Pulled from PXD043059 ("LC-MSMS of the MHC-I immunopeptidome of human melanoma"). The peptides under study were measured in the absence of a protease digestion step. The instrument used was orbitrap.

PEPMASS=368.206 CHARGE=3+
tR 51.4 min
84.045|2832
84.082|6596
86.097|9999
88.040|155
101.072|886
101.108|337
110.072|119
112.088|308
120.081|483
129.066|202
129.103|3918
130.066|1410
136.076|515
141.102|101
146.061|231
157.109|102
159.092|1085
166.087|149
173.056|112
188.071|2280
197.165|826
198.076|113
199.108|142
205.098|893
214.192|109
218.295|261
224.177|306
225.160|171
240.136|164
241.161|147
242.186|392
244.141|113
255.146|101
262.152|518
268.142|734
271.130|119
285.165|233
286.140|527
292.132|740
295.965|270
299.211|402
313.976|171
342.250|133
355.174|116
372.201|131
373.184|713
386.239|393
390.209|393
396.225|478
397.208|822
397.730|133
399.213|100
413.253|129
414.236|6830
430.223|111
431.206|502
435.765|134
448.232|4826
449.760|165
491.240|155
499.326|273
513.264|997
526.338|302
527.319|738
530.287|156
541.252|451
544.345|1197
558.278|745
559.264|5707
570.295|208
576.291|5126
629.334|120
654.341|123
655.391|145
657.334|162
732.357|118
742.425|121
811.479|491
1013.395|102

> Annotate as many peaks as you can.
86.097: immonium L/I; 414.236: b4; 84.082: immonium K-NH3; 559.264: y4-NH3; 576.291: y4; 448.232: y3; 84.045: immonium Q-NH3; 159.092: immonium W; 205.098: y1; 101.072: immonium Q; 397.208: b4-NH3; 558.278: y4-H2O; 292.132: y2; 527.319: b5; 286.140: internal-LGD; 431.206: y3-NH3; 811.479: b7; 396.225: b4-H2O; 299.211: b3; 386.239: a4; 242.186: b2; 101.108: a1; 112.088: immonium R-NH3; 224.177: b2-H2O; 499.326: a5; 285.165: internal-QR; 225.160: b2-NH3; 449.760: b8^2; 88.040: immonium D; 199.108: b4-NH3^2; 397.730: b7-NH3^2; 372.201: internal-QRS; 244.141: internal-RS; 173.056: internal-GD; 430.223: y3-H2O; 214.192: a2; 141.102: b3-H2O^2

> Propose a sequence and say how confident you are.
KLGDLQRSW (0.99)

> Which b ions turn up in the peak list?
b2, b3, b4, b5, b7 and b8.

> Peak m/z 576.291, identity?
m/z 576.291 corresponds to y4, i.e. the last 4 residues (QRSW), charge 1+.

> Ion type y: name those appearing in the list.
y1, y2, y3 and y4.